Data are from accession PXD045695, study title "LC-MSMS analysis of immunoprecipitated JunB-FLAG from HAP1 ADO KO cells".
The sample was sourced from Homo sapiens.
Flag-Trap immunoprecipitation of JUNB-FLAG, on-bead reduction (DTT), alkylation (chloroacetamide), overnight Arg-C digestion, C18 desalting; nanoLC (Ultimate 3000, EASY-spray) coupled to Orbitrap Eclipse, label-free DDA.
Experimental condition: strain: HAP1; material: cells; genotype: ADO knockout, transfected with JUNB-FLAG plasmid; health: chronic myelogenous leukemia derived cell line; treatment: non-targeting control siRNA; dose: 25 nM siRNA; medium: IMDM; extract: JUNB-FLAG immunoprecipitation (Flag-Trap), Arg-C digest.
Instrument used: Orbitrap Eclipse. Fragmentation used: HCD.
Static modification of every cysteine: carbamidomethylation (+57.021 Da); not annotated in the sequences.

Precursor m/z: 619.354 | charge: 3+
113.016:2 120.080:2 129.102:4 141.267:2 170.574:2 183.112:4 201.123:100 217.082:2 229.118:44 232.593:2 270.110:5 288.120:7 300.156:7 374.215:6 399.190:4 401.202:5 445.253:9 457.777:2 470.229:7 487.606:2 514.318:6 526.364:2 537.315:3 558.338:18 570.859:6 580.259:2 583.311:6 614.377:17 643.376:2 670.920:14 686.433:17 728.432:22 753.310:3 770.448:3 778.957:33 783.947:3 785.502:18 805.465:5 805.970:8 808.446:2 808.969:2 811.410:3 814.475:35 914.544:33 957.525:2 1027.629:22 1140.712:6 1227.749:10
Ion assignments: y4 374.215, y5 445.253, y6 558.338, y7 686.433, y8 785.502, y9 914.544, y9^2 457.777, y10 1027.629, y10^2 514.318, y11 1140.712, y11^2 570.859, y12 1227.749, y12^2 614.377, y13^2 670.920, y14^2 728.432, y15^2 778.957, y16^2 814.475, b2 229.118, b3 300.156, b4 401.202, y15-NH3^2 770.448, y16-H2O^2 805.465, a2 201.123, internal TD 217.082, internal ATD-H2O 270.110, internal ATD 288.120, y16-H2O^2+i 805.970
First choice: DLATDLSLIEVKLAAAGR
Posterior probability: 99%
Explained intensity: 88%; Source protein: Microtubule-associated protein 2 (MAP2, P11137); Location: 907-924; Precursor neutral mass: 1855.040 Da; Stretches of unproven order: D1-L2, A15-R18